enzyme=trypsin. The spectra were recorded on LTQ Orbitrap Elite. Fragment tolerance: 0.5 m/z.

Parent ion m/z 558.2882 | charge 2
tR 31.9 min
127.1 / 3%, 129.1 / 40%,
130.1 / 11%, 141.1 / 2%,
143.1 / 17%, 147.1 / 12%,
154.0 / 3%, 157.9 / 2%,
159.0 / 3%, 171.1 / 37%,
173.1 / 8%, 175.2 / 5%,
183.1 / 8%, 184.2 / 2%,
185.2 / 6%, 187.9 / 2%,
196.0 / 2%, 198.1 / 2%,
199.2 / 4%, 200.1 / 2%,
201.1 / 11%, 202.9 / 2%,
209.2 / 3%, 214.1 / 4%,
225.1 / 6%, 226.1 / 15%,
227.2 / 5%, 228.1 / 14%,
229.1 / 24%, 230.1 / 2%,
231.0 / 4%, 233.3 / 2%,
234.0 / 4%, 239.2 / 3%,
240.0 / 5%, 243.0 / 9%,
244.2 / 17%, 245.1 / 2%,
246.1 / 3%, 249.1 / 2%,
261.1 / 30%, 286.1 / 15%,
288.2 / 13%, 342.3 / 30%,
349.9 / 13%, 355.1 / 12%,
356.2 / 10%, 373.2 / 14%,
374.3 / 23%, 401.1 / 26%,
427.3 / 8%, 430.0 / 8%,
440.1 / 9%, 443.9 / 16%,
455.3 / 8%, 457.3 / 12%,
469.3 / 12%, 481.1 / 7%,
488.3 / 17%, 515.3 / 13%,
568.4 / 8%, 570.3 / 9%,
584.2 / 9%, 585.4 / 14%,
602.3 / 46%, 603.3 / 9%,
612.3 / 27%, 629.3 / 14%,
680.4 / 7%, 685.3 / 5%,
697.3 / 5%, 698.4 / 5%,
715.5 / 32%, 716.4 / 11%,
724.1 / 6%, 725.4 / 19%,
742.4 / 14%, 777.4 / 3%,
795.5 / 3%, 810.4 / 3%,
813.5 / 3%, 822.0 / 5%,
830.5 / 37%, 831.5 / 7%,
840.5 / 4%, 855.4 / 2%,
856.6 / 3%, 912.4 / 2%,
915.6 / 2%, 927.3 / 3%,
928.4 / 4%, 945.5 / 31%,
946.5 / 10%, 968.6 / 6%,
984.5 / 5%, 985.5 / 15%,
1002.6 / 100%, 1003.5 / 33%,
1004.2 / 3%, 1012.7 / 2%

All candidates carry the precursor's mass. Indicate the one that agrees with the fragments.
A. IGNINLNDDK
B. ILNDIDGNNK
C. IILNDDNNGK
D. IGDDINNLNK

Choice D, IGDDINNLNK. Matched b and y ion counts: 5 for A, 5 for B, 4 for C and 14 for D.

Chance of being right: 99%
Annotation:
1002.6 y(9)
602.3 y(5)
129.1 y(1)-H2O
830.5 y(7)
171.1 b(2)
1003.5 y(9) isotope
715.5 y(6)
945.5 y(8)
261.1 y(2)
401.1 b(4)
374.3 y(3)
725.4 b(7)-NH3
244.2 y(2)-NH3
143.1 a(2)
488.3 y(4)
286.1 b(3)
985.5 y(9)-NH3
742.4 b(7)
373.2 a(4)
585.4 y(5)-NH3
147.1 y(1)
716.4 y(6) isotope
946.5 y(8) isotope
603.3 y(5) isotope
831.5 y(7) isotope
698.4 y(6)-NH3
984.5 y(9)-H2O
928.4 y(8)-NH3
813.5 y(7)-NH3
855.4 b(8)